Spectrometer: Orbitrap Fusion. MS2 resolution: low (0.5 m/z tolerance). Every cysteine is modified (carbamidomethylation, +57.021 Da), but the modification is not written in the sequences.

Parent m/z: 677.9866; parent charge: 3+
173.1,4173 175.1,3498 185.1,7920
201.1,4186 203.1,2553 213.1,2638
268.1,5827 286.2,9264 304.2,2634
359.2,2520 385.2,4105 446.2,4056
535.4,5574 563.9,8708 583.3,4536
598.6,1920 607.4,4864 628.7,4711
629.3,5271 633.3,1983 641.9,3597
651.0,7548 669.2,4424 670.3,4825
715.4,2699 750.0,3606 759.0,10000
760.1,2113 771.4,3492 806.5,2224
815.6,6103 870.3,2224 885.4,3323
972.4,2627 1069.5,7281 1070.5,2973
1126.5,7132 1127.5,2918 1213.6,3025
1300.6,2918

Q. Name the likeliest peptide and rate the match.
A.
#1 TTTVLSESSGPSNTSHSSSR[+10.0083] (0.99)

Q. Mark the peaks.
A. 175.1 is a2, 185.1 is y1, 203.1 is b2, 286.2 is b3-H2O, 304.2 is b3, 359.2 is y3, 385.2 is b4-H2O, 446.2 is y4, 535.4 is y10++, 563.9 is y11++, 583.3 is y5, 598.6 is y12-H2O++ or y12-NH3++, 607.4 is y12++, 651.0 is y13++, 670.3 is y6, 715.4 is y14++, 759.0 is y15++, 771.4 is y7, 806.5 is y16-H2O++, 815.6 is y16++, 885.4 is y8, 972.4 is y9, 1069.5 is y10, 1070.5 is y10 isotope, 1126.5 is y11, 1127.5 is y11 isotope, 1213.6 is y12, 1300.6 is y13